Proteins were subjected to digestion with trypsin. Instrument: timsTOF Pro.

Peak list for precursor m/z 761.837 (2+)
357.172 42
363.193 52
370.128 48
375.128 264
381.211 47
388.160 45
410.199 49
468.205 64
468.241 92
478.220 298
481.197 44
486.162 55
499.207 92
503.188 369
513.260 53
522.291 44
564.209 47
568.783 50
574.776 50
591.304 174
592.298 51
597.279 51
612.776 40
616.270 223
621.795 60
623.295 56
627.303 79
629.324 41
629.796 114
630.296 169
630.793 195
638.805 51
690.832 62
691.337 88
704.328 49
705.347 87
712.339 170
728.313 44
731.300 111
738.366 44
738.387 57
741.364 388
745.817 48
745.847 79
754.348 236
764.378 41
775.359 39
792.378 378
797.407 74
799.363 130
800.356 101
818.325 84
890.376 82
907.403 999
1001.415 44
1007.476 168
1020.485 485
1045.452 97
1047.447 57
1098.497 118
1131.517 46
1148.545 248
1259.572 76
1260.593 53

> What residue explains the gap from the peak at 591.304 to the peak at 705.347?
Gap: 114.043 | Match: asparagine (N) | Residue mass: 114.043

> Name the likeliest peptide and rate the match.
1. DMQQLDSNLN(+0.98)STR	confident

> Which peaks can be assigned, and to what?
357.17: internal-QLD
363.19: y3
375.13: b3
388.16: internal-MQQ
478.22: y4
486.16: b4-NH3
503.19: b4
574.78: y10^2
591.30: y5
616.27: b5
629.80: y11-H2O^2
630.30: y11-NH3^2
630.79: y11-NH3^2 isotope
638.81: y11^2
704.33: y12^2
705.35: y6
731.30: b6
775.36: y7-NH3
792.38: y7
818.33: b7
890.38: y8-NH3
907.40: y8
1020.49: y9
1045.45: b9
1131.52: y10-NH3
1148.55: y10
1259.57: y11-NH3

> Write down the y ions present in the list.
y3, y4, y5, y6, y7, y8, y9, y10, y11 and y12.